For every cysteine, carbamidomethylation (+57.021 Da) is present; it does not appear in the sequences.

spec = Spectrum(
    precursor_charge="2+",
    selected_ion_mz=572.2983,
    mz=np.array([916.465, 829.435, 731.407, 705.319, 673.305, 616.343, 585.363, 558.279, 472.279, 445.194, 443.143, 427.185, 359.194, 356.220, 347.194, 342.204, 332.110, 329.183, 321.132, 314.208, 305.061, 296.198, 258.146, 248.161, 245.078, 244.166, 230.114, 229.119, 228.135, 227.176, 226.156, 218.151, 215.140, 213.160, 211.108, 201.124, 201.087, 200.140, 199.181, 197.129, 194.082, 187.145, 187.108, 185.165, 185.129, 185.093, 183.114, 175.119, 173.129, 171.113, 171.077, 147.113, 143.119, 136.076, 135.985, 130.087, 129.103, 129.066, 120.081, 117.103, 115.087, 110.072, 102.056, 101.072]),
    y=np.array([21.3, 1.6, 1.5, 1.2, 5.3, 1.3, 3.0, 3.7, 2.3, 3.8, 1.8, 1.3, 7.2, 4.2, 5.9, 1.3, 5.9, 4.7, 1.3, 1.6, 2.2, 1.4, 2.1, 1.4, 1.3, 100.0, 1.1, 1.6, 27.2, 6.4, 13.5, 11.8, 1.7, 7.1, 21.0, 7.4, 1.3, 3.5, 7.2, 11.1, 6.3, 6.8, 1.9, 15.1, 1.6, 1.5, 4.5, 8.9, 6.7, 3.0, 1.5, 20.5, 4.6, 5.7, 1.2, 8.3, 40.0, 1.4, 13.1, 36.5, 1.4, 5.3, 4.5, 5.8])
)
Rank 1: VQSEDLLDPK (confidence 99%)
Calculated mass: 1142.5819 Da; Bond coverage: 7 of 9; Measured neutral mass: 1142.582 Da; Residues the ladder does not order: V1-Q2, E4-D5
Peaks accounted for: Q immonium (101.072), E immonium (102.056), y(1)-H2O (129.103), y(1)-NH3 (130.087), y(1) (147.113), int. LL-CO (199.181), a(2) (200.140), int. DL-CO (201.124), b(2)-NH3 (211.108), y(2)-H2O (226.156), int. LL (227.176), b(2) (228.135), int. DL (229.119), y(2) (244.166), int. ED (245.078), int. SED (332.110), int. DLL (342.204), y(3) (359.194), b(4)-NH3 (427.185), int. SEDL (445.194), y(4) (472.279), y(5) (585.363), y(7) (829.435), y(8) (916.465)

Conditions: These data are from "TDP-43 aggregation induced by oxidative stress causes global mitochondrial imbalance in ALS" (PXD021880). The sample was taken from Mus musculus. Proteins were digested with trypsin. The instrument used was Q Exactive HF. Multiply charged fragments may be listed at their singly charged m/z, since the data were charge-deconvoluted.